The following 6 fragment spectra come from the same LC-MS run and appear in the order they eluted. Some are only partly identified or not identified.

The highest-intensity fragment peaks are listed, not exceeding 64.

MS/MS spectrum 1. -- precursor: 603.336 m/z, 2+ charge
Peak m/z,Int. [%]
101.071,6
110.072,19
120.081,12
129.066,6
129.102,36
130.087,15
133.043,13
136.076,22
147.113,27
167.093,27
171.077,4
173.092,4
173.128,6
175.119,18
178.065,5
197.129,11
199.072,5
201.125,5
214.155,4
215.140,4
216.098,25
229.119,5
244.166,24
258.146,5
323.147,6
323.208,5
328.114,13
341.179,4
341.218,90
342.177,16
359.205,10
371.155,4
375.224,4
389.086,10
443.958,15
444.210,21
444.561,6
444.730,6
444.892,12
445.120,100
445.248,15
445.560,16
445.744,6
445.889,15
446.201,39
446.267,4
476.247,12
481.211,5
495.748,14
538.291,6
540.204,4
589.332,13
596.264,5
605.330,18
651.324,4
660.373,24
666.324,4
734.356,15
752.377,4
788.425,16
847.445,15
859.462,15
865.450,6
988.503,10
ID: [+57.0215]-HQQTVTIPPK, tentative, 55%; else H[+57.0215]QQTVTIPPK, doubtful, 15%; else anything else, doubtful, 30%
Observed mass: 1204.657 Da
Peaks accounted for (best match): imm. Q at 101.071, imm. H at 110.072, y1-H2O at 129.102, y1-NH3 at 130.087, y1 at 147.113, a1 at 167.093, y2 at 244.166, b2 at 323.147, y3-H2O at 323.208, y3 at 341.218, b5 at 651.324, b6-H2O at 734.356, b7-H2O at 847.445, b7 at 865.450

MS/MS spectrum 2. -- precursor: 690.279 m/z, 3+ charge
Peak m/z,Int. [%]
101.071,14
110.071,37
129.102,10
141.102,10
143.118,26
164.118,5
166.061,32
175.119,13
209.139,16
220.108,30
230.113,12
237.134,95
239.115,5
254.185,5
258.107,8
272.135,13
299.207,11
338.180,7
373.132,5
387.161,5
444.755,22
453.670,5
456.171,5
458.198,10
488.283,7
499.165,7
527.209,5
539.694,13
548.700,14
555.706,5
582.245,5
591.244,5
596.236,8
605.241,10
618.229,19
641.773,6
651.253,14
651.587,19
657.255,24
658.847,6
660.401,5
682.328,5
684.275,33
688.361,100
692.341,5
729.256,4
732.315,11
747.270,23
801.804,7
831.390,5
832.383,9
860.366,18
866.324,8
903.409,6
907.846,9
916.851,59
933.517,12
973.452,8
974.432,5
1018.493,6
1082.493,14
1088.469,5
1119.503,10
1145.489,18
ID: VHTEC[+57.0215]C[+57.0215]HGDLLEC[+57.0215]ADD[-18.0106]R, fairly confident, 85%; else anything else, doubtful, 15%
PTMs: carbamidomethylation on C5, carbamidomethylation on C6, carbamidomethylation on C13 and dehydration on D16
Elemental formula: C81H125N27O31S3
Explained intensity: 49%
Observed mass: 2067.815 Da
Peaks accounted for: imm. H at 110.071, y1 at 175.119, a2 at 209.139, b2 at 237.134, int. HT at 239.115, y2 at 272.135, b3 at 338.180, y3 at 387.161, b7-H2O²⁺ at 453.670, y4 at 458.198, b9-H2O²⁺ at 539.694, b9²⁺ at 548.700, b10-H2O²⁺ at 596.236, b10²⁺ at 605.241, y5 at 618.229, y11²⁺ at 641.773, y16³⁺ at 657.255, precursor-H2O³⁺ at 684.275, y6-H2O at 729.256, y6 at 747.270, y13²⁺ at 801.804, y14²⁺ at 866.324, y15-H2O²⁺ at 907.846, y15²⁺ at 916.851, y9 at 1088.469, y10 at 1145.489

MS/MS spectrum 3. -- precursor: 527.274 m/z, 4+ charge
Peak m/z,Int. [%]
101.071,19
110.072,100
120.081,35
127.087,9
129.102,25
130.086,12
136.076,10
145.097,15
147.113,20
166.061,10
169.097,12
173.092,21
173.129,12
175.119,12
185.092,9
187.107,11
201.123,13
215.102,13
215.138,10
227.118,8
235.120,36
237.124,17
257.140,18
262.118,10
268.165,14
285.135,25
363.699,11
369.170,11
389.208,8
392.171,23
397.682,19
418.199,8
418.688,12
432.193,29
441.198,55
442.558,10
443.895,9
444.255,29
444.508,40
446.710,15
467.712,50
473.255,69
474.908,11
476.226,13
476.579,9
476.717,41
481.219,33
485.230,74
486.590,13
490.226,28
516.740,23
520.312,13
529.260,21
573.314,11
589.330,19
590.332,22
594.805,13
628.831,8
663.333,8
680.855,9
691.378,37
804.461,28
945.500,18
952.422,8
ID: VDLSFSPSQSLPASH[+57.0215]AHLR, doubtful, 20%; else VDLSFSPSQSLPASHAH[+57.0215]LR, doubtful, 20%; else anything else, tentative, 60%
Observed mass: 2105.067 Da
Peaks accounted for (best match): imm. Q at 101.071, imm. H at 110.072, imm. F at 120.081, y1 at 175.119, a2 at 187.107, b2 at 215.102, y6²⁺ at 389.208, y8²⁺ at 473.255, y13³⁺ at 486.590, y10²⁺ at 573.314, y11-NH3²⁺ at 628.831, y12²⁺ at 680.855, y8 at 945.500

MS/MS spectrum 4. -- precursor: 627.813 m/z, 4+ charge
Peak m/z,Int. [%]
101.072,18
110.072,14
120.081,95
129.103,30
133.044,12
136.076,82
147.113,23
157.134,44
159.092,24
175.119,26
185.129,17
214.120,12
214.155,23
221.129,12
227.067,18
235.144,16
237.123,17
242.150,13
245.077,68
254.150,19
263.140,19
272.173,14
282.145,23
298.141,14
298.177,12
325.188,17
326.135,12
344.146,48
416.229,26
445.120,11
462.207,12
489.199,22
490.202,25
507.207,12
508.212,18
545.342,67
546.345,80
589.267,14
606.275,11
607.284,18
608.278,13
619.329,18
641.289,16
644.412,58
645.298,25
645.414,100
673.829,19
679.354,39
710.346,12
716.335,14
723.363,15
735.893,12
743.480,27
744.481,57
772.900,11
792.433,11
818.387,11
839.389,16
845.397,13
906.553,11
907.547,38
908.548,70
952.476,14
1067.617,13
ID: ALGISPFHEH[+57.0215]AEVVFTANDSGPR, doubtful, 30%; else ALGISPFH[+57.0215]EHAEVVFTANDSGPR, doubtful, 20%; else ALGISPFHEHAE[+57.0215]VVFTANDSGPR, doubtful, 15%; else ALGISPFHE[+57.0215]HAEVVFTANDSGPR, doubtful, 5%; else anything else, doubtful, 30%
Observed mass: 2507.223 Da
Peaks accounted for (best match): imm. H at 110.072, imm. F at 120.081, a2 at 157.134, y1 at 175.119, b2 at 185.129, a3 at 214.155, b3 at 242.150, y2 at 272.173, int. ISP at 298.177, y4 at 416.229, y6 at 645.298, b12²⁺ at 673.829, y7 at 716.335, b13²⁺ at 723.363, b14²⁺ at 772.900

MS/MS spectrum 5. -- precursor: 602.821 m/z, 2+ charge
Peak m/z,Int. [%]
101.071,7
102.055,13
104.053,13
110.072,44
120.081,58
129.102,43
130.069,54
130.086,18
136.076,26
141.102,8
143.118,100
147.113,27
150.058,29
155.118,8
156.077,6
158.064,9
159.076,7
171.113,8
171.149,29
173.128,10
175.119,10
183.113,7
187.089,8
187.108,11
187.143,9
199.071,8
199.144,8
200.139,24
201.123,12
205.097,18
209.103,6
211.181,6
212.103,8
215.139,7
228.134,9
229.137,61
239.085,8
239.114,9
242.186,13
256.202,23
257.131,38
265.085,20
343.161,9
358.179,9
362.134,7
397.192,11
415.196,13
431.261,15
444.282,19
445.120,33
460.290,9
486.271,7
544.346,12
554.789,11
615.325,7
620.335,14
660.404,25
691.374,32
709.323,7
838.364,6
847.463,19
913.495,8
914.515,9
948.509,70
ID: [+26.0157]-MVTGVASALSSR, fairly confident, 85%; else anything else, doubtful, 15%
PTMs: an acetaldehyde adduct on the N-terminus
Explained intensity: 30%
Observed mass: 1203.627 Da
Peaks accounted for: imm. M at 104.053, a1 at 130.069, b1 at 158.064, y1 at 175.119, int. GVA at 228.134, a2 at 229.137, b2 at 257.131, b3 at 358.179, b4-H2O at 397.192, b4 at 415.196, y6 at 620.335, y7 at 691.374, y9 at 847.463, y10 at 948.509

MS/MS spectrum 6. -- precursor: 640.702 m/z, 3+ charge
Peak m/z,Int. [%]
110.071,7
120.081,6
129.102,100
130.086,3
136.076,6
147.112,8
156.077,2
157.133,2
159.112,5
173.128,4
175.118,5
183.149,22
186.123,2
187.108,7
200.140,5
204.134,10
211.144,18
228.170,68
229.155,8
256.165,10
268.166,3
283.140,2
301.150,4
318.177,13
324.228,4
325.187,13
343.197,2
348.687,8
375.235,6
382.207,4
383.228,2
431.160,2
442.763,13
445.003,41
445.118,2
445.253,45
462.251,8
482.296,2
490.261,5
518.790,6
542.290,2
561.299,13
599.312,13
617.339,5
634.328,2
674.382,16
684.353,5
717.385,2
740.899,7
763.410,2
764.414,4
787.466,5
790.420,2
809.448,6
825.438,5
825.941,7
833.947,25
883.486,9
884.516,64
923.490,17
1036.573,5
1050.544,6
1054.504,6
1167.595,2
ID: KE[+57.0215]GGLGPLNIPLLADVTR, tentative, 60%; else [+57.0215]-KEGGLGPLNIPLLADVTR, doubtful, 5%; else K[+57.0215]EGGLGPLNIPLLADVTR, doubtful, 5%; else anything else, doubtful, 30%
Observed mass: 1919.084 Da
Peaks accounted for (best match): y1 at 175.118, int. LGP at 268.166, int. IPL at 324.228, int. PLN at 325.187, b7²⁺ at 348.687, y3 at 375.235, int. GPLN at 382.207, y8²⁺ at 442.763, b9²⁺ at 462.251, y4 at 490.261, b10²⁺ at 518.790, b5 at 542.290, y5 at 561.299, b6 at 599.312, y6 at 674.382, y7 at 787.466, b8 at 809.448, y8 at 884.516, b9 at 923.490, b10 at 1036.573

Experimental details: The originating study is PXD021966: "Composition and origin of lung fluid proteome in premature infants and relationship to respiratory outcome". The sample was taken from Homo sapiens. Sample details: material: blood plasma; clinical group: intubated premature infant with lung injury. The proteins underwent trypsin digestion. MS instrument: Q Exactive | fragmentation: HCD.